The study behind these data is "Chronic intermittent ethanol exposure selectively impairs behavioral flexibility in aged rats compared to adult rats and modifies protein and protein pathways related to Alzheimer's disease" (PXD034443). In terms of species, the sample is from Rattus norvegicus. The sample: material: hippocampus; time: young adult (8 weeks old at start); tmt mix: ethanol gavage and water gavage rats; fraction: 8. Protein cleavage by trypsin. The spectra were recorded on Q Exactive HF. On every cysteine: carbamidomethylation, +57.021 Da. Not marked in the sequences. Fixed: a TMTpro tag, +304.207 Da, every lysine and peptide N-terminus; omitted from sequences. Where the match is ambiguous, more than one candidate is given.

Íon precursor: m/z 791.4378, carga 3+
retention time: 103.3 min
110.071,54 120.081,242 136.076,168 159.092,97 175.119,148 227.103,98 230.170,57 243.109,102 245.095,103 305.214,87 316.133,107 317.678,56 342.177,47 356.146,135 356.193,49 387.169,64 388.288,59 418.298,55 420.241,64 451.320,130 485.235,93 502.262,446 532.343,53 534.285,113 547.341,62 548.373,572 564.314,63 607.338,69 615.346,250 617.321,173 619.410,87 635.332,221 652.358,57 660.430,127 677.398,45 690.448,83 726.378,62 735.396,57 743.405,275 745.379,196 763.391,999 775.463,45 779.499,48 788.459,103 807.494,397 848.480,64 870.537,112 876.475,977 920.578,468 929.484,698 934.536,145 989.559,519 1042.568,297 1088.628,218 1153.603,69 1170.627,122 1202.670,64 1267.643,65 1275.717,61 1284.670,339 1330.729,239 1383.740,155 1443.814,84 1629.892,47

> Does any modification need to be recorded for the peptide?
No, none.

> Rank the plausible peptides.
1) DNTQLLVNQLWQLPTER: 99%

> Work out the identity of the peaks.
159.092 (imm(W)), 175.119 (y(1)), 243.109 (internal NQ), 305.214 (cleaved tag), 342.177 (internal VNQ), 356.193 (internal NQL), 420.241 (b(1)), 485.235 (y(4)-17), 502.262 (y(4)), 534.285 (b(2)), 607.338 (a(3)), 615.346 (y(5)), 617.321 (b(3)-18), 635.332 (b(3)), 726.378 (y(6)-17), 735.396 (a(4)), 743.405 (y(6)), 745.379 (b(4)-18), 763.391 (b(4)), 848.480 (a(5)), 876.475 (b(5)), 929.484 (y(7)), 989.559 (b(6)), 1042.568 (y(8)), 1088.628 (b(7)), 1153.603 (y(9)-17), 1170.627 (y(9)), 1202.670 (b(8)), 1267.643 (y(10)-17), 1284.670 (y(10)), 1330.729 (b(9)), 1383.740 (y(11)), 1443.814 (b(10)), 1629.892 (b(11))

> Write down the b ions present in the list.
b1, b2, b3, b4, b5, b6, b7, b8, b9, b10 and b11.